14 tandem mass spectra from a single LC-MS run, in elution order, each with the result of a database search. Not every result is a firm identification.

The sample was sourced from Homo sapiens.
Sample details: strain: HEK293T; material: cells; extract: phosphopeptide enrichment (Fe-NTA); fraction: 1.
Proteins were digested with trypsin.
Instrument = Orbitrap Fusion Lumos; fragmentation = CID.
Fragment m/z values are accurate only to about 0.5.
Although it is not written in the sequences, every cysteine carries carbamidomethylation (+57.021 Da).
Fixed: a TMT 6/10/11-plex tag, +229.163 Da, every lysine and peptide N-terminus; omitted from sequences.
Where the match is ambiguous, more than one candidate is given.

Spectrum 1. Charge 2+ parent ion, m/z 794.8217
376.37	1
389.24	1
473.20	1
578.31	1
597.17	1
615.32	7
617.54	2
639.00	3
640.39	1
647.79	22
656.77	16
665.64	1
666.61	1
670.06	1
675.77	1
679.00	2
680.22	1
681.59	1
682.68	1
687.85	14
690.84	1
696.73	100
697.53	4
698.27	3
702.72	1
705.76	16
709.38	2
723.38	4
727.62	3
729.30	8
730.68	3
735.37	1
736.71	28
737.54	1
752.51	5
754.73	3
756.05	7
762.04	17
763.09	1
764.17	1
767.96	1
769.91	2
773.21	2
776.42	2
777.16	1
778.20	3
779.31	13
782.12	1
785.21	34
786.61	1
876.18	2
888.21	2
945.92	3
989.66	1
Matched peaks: y5 615.32 | b4-H3PO4 709.38 | a4 779.31
Call: SS(+79.97)RS(+79.97)S(+79.97)PELTR (45%); or S(+79.97)SRS(+79.97)S(+79.97)PELTR (20%)
The site of the modification is ambiguous.

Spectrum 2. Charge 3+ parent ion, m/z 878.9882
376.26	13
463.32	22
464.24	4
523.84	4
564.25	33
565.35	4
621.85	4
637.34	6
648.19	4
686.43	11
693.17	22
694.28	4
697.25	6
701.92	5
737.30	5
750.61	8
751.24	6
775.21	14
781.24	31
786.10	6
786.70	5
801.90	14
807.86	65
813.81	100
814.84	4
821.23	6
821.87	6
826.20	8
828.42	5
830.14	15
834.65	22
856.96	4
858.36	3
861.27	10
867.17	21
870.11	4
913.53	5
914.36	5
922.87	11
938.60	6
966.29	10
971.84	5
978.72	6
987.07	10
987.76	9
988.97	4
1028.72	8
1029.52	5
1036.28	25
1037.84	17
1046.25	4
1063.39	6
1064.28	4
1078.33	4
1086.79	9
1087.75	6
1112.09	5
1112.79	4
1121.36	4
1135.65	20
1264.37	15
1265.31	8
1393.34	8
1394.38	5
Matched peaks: y1 376.26 | y2 463.32 | y3 564.25 | y8^2 621.85 | y9^2 686.43 | y12^2 821.87 | b5 826.20 | b9 1264.37 | b10 1393.34 | b10^2 697.25 | b14^2 971.84 | b16^2 1086.79 | y9-H3PO4^2 637.34 | y10-H3PO4^2 701.92 | y11-H3PO4^2 737.30 | b7-H3PO4 966.29 | b7-H2O 1046.25 | b10-H3PO4^2 648.19 | b12-H3PO4^2 775.21 | b14-H3PO4^2 922.87 | b15-H3PO4^2 987.07 | b16-H3PO4^2 1037.84 | y4 or b4-H2O 693.17 | b15^2 or a7 1036.28 | y2 isotope 464.24 | y3 isotope 565.35 | b9 isotope 1265.31 | b10 isotope 1394.38
Call: DGQT(+79.97)DS(+79.97)AAEES(+79.97)SS(+79.97)QETSK (35%); or DGQT(+79.97)DS(+79.97)AAEES(+79.97)S(+79.97)SQETSK (30%); or DGQT(+79.97)DS(+79.97)AAEESS(+79.97)S(+79.97)QETSK (30%)
The site of the modification is ambiguous.

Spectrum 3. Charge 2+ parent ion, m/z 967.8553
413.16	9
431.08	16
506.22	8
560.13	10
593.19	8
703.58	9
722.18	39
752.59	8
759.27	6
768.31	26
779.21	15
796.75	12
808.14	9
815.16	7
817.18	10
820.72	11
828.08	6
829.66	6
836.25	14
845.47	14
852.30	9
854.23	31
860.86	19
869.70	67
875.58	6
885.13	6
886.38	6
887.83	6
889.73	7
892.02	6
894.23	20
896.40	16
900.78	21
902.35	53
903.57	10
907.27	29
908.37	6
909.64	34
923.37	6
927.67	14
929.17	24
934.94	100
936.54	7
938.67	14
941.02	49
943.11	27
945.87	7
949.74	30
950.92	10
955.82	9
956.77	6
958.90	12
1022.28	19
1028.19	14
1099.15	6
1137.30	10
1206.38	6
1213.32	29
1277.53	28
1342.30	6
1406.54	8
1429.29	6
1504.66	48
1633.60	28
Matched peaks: y9 1028.19 | y10 1099.15 | y12 1213.32 | y13 1342.30 | y14 1429.29 | b2 506.22 | b3 593.19 | b4 722.18 | b5 779.21 | b6 836.25 | b7 907.27 | a6 808.14 | precursor-H2O^2 958.90 | b7 isotope 908.37
Call: M(+15.99)ESEGGAEDS(+79.97)AEEGDP (45%)

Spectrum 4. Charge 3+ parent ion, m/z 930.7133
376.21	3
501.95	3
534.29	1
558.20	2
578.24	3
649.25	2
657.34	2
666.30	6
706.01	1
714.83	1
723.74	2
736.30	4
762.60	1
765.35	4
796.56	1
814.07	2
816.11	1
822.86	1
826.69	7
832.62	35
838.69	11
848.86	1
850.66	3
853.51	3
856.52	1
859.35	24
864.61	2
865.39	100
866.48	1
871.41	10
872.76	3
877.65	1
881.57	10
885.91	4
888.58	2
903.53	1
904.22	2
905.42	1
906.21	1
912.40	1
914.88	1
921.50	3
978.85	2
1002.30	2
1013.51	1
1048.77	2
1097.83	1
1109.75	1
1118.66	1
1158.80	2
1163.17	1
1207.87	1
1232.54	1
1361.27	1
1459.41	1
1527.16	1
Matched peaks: y1 376.21 | y3 578.24 | y5 736.30 | y6 865.39 | y7^2 501.95 | y13^2 871.41 | b11^2 838.69 | y10-H3PO4^2 657.34 | b12-H2O^2 885.91 | b14-H3PO4^2 978.85 | y6 isotope 866.48
Call: QRGS(+79.97)ET(+79.97)DTDS(+79.97)EIHESASDK (45%); or QRGS(+79.97)ET(+79.97)DT(+79.97)DSEIHESASDK (45%)
The site of the modification is ambiguous.

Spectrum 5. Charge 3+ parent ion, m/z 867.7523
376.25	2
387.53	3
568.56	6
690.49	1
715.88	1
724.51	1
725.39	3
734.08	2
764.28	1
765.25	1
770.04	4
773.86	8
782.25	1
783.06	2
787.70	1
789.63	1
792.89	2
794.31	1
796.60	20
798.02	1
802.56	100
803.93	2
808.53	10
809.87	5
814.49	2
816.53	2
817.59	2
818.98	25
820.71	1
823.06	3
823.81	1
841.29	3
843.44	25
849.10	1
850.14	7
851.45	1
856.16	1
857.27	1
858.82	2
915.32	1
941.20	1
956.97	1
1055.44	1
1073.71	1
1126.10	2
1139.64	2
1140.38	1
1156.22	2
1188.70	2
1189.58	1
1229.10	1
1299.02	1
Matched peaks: b11^2 773.86
Call: GT(+79.97)QLS(+79.97)VVDFLPTTAQPT(+79.97)K (30%); or GT(+79.97)QLS(+79.97)VVDFLPTT(+79.97)AQPTK (5%)
The site of the modification is ambiguous.

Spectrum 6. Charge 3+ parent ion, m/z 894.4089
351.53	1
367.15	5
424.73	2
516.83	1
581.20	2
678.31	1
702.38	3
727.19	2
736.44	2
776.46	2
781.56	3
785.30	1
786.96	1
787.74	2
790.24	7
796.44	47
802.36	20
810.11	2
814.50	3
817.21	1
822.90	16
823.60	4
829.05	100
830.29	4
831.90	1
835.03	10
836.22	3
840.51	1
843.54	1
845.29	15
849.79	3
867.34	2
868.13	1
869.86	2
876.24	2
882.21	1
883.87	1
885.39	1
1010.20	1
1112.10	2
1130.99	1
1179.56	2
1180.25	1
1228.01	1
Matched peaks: y2^2 367.15 | y3^2 424.73 | b2 702.38 | y6-H3PO4^2 581.20 | y8-H3PO4^2 736.44 | y8-H2O^2 776.46 | a3 802.36
Call: KDQS(+79.97)DET(+79.97)S(+79.97)EDDKK (50%)

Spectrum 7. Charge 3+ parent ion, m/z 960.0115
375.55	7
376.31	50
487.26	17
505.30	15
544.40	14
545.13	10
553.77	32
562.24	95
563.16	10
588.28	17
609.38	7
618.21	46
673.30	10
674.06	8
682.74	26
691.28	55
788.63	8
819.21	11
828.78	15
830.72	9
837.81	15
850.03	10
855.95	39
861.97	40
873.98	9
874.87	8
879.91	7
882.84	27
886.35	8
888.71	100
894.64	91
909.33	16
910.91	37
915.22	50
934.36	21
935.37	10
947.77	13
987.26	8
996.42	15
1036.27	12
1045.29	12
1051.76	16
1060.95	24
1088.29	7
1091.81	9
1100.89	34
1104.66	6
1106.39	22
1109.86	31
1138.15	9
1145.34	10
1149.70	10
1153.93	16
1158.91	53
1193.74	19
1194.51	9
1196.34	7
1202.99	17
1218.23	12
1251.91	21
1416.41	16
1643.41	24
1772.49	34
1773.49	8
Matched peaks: y1 376.31 | y2 505.30 | y3 562.24 | y4 691.28 | y6 934.36 | y8 1106.39 | y8^2 553.77 | y9^2 618.21 | y10^2 682.74 | y12^2 830.72 | y13^2 888.71 | y17^2 1196.34 | b3 487.26 | b4 588.28 | b8 1218.23 | b11 1643.41 | b12 1772.49 | b13^2 915.22 | b17^2 1158.91 | b19^2 1251.91 | y4-H2O 673.30 | y8-H2O 1088.29 | b10-H3PO4 1416.41 | b12-H3PO4^2 837.81 | b16-H3PO4^2 1045.29 | b17-H3PO4^2 1109.86 | b17-H2O^2 1149.70 | b18-H3PO4^2 1138.15 | b19-H3PO4^2 1202.99 | y3 isotope 563.16 | y6 isotope 935.37 | b12 isotope 1773.49
Call: TGVTS(+79.97)T(+79.97)S(+79.97)DS(+79.97)EEEGDDQEGEK (65%); or TGVT(+79.97)S(+79.97)T(+79.97)SDS(+79.97)EEEGDDQEGEK (10%); or TGVT(+79.97)S(+79.97)TS(+79.97)DS(+79.97)EEEGDDQEGEK (10%); or TGVT(+79.97)S(+79.97)T(+79.97)S(+79.97)DSEEEGDDQEGEK (5%)
The site of the modification is ambiguous.

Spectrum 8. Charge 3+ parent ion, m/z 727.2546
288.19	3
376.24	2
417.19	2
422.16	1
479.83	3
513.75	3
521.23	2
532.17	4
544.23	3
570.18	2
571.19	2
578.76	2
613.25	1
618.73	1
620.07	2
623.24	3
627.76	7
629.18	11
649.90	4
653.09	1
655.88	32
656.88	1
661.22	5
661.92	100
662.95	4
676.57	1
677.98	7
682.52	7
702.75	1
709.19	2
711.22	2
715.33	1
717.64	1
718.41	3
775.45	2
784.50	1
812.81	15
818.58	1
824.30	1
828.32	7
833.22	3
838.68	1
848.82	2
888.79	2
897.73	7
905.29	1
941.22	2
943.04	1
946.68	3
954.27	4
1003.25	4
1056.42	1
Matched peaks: y2 288.19 | y4 532.17 | y5 661.22 | y6 828.32 | b3 544.23 | b13^2 946.68 | b14^2 1003.25 | y8-H3PO4^2 513.75 | y9-H3PO4^2 571.19 | y10-H3PO4^2 629.18 | b7-H3PO4^2 479.83 | b9-H3PO4^2 627.76 | b12-H3PO4^2 833.22 | b13-H3PO4^2 897.73 | b14-H3PO4^2 954.27
Call: NSIS(+79.97)DDDT(+79.97)DS(+79.97)EDELR (70%); or NS(+79.97)ISDDDT(+79.97)DS(+79.97)EDELR (15%)
The site of the modification is ambiguous.

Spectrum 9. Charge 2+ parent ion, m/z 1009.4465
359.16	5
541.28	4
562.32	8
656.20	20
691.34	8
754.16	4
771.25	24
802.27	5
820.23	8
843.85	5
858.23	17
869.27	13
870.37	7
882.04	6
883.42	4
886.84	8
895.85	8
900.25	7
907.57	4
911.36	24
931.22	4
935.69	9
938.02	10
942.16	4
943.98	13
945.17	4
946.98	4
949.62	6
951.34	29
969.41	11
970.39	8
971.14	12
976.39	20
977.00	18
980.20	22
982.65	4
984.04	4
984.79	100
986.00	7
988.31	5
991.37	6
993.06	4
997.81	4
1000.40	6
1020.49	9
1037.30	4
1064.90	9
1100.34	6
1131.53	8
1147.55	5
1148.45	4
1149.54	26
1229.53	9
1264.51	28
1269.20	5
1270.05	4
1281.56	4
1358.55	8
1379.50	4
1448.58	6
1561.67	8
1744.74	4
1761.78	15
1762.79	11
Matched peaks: y3 562.32 | y4 691.34 | y5 820.23 | y6 949.62 | y7 1020.49 | y8 1149.54 | y9 1264.51 | y10 1379.50 | b1 359.16 | b4 754.16 | b5 869.27 | y5-H2O 802.27 | y8-H2O 1131.53 | y11-H3PO4 1448.58 | y12-H3PO4 1561.67 | b3-H3PO4 541.28 | b4-H3PO4 656.20 | b5-H3PO4 771.25 | b6-H3PO4 900.25 | b6-H2O 980.20 | b8-H3PO4 1100.34 | b9-H3PO4 1229.53 | b10-H3PO4 1358.55 | b12-H3PO4^2 886.84 | precursor-H2O^2 1000.40 | b5 isotope 870.37
Call: EIS(+79.97)DDEAEEEKGE (99%)

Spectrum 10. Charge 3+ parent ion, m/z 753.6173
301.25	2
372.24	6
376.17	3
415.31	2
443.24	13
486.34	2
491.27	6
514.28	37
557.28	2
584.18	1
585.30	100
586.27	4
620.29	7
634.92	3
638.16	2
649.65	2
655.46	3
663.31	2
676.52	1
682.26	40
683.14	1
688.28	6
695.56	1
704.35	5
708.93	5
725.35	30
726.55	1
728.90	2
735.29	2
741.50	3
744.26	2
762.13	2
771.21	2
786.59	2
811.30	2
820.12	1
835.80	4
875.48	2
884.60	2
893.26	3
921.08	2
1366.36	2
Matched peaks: y1 376.17 | y2 491.27 | y3 620.29 | b2 586.27 | b8 1366.36 | b12^2 884.60 | b3-H2O 735.29 | b8-H3PO4^2 634.92 | b9-H3PO4^2 663.31 | b12-H3PO4^2 835.80 | a3 725.35
Call: IY(+79.97)S(+79.97)SDS(+79.97)DEGSEEDK (25%); or IY(+79.97)S(+79.97)S(+79.97)DSDEGSEEDK (25%); or IY(+79.97)SS(+79.97)DS(+79.97)DEGSEEDK (20%); or IYS(+79.97)S(+79.97)DS(+79.97)DEGSEEDK (10%)
The site of the modification is ambiguous.

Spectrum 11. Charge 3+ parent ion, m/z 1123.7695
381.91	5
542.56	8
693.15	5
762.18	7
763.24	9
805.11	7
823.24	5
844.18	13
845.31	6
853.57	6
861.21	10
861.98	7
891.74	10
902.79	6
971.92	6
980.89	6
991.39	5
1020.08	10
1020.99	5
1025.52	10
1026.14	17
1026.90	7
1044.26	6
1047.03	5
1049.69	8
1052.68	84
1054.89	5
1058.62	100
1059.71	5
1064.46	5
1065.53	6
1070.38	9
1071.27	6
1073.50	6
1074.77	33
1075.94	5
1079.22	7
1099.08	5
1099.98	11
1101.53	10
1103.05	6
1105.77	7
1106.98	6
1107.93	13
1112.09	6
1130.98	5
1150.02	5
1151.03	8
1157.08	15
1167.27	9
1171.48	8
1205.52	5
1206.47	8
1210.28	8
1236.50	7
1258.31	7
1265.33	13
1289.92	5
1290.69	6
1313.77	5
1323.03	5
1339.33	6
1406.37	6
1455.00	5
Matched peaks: y6 693.15 | y8 861.21 | y15^2 902.79 | y19^2 1101.53 | b9 1167.27 | b18^2 1107.93 | y11-H3PO4 1171.48 | y14-H3PO4^2 805.11 | y17-H3PO4^2 980.89 | y19-H3PO4^2 1052.68 | b20-H3PO4^2 1206.47 | b22-H3PO4^2 1289.92 | b25-H3PO4^2 1455.00 | b6 or y8-NH3 844.18 | y18-NH3^2 or y18-H2O^2 1049.69 | y18^2 or b18-H3PO4^2 1058.62
Call: ALEEGDGS(+79.97)VSGSS(+79.97)PRS(+79.97)DIS(+79.97)QPASQDGMR (45%); or ALEEGDGSVS(+79.97)GSS(+79.97)PRS(+79.97)DIS(+79.97)QPASQDGMR (10%); or ALEEGDGS(+79.97)VSGS(+79.97)SPRS(+79.97)DIS(+79.97)QPASQDGMR (5%)
The site of the modification is ambiguous.

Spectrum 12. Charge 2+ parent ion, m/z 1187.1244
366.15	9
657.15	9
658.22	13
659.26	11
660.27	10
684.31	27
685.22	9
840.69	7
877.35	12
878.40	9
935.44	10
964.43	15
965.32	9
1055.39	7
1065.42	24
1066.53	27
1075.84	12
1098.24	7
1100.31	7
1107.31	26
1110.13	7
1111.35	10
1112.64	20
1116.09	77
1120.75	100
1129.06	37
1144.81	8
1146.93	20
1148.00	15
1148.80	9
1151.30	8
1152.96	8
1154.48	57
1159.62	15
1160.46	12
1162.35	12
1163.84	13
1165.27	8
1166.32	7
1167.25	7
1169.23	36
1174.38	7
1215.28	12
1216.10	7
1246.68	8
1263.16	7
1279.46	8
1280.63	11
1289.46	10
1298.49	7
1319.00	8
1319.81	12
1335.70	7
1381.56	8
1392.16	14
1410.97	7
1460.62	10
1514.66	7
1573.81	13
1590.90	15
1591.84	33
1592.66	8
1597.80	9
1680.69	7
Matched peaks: y13 1590.90 | y13-NH3 1573.81 | b5-H3PO4 684.31 | b15-H3PO4 1680.69 | a7 964.43 | y8 or a8 1065.42 | b5-H3PO4 isotope 685.22
Call: IGNTS(+79.97)PLTTLPESSAFAK as its M+1 isotope (45%); or TVRAELS(+79.97)FSVSQVERSLR (10%); or IGNTSPLT(+79.97)TLPESSAFAK as its M+1 isotope (5%); or IGNT(+79.97)SPLTTLPESSAFAK as its M+1 isotope (5%)

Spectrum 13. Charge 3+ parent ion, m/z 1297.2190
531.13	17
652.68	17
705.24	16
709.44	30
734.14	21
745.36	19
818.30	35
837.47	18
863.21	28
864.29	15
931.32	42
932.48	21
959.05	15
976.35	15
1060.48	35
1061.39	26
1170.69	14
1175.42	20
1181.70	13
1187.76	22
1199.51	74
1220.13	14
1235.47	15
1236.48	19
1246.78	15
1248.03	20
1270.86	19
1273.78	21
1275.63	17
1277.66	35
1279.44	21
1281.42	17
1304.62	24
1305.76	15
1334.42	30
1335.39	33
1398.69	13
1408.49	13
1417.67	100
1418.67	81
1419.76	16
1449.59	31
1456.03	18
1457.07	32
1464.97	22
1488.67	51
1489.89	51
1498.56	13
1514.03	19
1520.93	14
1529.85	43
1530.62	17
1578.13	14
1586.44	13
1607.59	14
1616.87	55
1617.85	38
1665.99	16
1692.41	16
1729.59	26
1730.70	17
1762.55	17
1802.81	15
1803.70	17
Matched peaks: y6 734.14 | y7 863.21 | y8 976.35 | y12 1334.42 | y13 1449.59 | y15 1729.59 | b5 705.24 | b6 818.30 | b7 931.32 | b8 1060.48 | b9 1175.42 | b10 1304.62 | b11 1417.67 | b11^2 709.44 | b12 1488.67 | b13 1616.87 | b14^2 837.47 | b15 1802.81 | b23^2 1335.39 | b25^2 1457.07 | b27^2 1578.13 | b29^2 1692.41 | b26-H3PO4^2 1464.97 | b28-H3PO4^2 1586.44 | y7 isotope 864.29 | b7 isotope 932.48 | b8 isotope 1061.39 | b10 isotope 1305.76 | b11 isotope 1418.67 | b13 isotope 1617.85 | y15 isotope 1730.70 | b15 isotope 1803.70
Call: TAESSLLEDEIAQGEELDS(+79.97)LDGGDEIENNENDE as its M+1 isotope (99%)

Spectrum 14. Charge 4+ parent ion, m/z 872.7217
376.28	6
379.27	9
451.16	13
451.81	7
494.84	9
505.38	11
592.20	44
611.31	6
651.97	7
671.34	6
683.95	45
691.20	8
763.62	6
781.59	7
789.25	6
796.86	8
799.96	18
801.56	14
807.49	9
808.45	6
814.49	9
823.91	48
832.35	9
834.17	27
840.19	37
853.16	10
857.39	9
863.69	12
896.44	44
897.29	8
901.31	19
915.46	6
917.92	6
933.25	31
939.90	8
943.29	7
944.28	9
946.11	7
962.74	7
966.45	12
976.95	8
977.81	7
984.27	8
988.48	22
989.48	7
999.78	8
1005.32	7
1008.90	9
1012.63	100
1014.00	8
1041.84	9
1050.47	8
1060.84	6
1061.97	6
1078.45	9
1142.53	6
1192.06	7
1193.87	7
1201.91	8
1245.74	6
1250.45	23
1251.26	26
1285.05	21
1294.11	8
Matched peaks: y1 376.28 | y2 505.38 | y3 592.20 | y4 691.20 | y6 901.31 | y6^2 451.16 | y7 988.48 | y7^2 494.84 | y11^2 683.95 | y15^2 1078.45 | y16^2 1142.53 | y17^2 1192.06 | b13^2 896.44 | b19^2 1250.45 | y13-H3PO4^2 799.96 | b15-H3PO4^2 1012.63 | b16-H3PO4^2 1060.84 | b19-H3PO4^2 1201.91 | b20-H2O^2 1285.05 | y7 isotope 989.48
Call: PSSSSPVAYVETKYS(+79.97)PPAISPLVSEK (85%); or PSSSS(+79.97)PVAYVETKYSPPAISPLVSEK (5%)
The site of the modification is ambiguous.